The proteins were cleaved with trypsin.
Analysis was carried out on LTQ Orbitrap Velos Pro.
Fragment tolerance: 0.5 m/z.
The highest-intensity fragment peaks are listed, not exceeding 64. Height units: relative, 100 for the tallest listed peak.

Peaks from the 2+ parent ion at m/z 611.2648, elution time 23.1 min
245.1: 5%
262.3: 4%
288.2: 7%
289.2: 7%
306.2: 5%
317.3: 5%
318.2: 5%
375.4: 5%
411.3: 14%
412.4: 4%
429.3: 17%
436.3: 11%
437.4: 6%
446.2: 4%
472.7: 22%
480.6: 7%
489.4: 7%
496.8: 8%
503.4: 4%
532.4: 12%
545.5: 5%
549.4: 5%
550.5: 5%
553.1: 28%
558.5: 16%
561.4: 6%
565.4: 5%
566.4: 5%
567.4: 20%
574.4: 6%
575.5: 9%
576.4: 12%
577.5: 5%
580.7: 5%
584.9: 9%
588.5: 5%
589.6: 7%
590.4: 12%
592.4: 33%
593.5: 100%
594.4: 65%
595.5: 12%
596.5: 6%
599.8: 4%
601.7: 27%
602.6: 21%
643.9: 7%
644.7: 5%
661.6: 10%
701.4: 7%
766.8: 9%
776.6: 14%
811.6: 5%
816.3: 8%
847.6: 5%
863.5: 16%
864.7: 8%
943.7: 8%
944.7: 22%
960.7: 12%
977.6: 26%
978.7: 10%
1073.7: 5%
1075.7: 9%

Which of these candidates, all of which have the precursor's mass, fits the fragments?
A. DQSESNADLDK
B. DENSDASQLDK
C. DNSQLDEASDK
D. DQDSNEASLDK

Chosen: B (DENSDASQLDK).

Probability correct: 0.99
Identified fragments: 262.3 is y2, 375.4 is y3, 429.3 is b4-NH3, 446.2 is b4, 489.4 is y9++, 503.4 is y4, 561.4 is b5, 590.4 is y5, 661.6 is y6, 701.4 is b7-H2O, 776.6 is y7, 847.6 is b8, 863.5 is y8, 864.7 is y8 13C, 977.6 is y9, 978.7 is y9 13C, 1075.7 is b10